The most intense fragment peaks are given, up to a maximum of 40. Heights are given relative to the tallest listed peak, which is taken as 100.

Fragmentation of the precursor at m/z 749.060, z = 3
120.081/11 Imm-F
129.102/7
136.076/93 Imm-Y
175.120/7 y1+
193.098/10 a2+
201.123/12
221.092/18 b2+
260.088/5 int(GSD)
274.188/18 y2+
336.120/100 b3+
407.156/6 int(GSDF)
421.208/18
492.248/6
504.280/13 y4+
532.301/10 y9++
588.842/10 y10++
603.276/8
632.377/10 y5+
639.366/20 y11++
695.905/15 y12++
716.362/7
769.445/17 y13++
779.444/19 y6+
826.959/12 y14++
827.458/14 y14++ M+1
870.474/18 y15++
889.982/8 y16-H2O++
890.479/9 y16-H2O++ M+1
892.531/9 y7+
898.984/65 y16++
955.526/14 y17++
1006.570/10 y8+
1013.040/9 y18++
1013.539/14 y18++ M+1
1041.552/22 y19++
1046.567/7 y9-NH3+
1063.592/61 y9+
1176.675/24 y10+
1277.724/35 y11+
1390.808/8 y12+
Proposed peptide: YGDLGSDFLTIGNLFKTEVR (near certain, 99%)
Modified residues: none
Formula: C102H157N25O32
Theoretical neutral mass: 2244.1426 Da
Intensity explained: 93%
Cleavages seen: 18 of 19
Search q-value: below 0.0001
Source protein: NH(3)-dependent NAD(+) synthetase (nadE, Q6LXK1)
Organism: Methanococcus maripaludis
Measured neutral mass: 2244.158 Da
Order taken from the database: T17-E18

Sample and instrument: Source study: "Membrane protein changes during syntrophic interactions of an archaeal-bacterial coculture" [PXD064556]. Species in the dataset: Nitratidesulfovibrio vulgaris str. Hildenborough and Methanococcus maripaludis S2. The protease used was trypsin. Measured on Orbitrap Exploris 480 (HCD).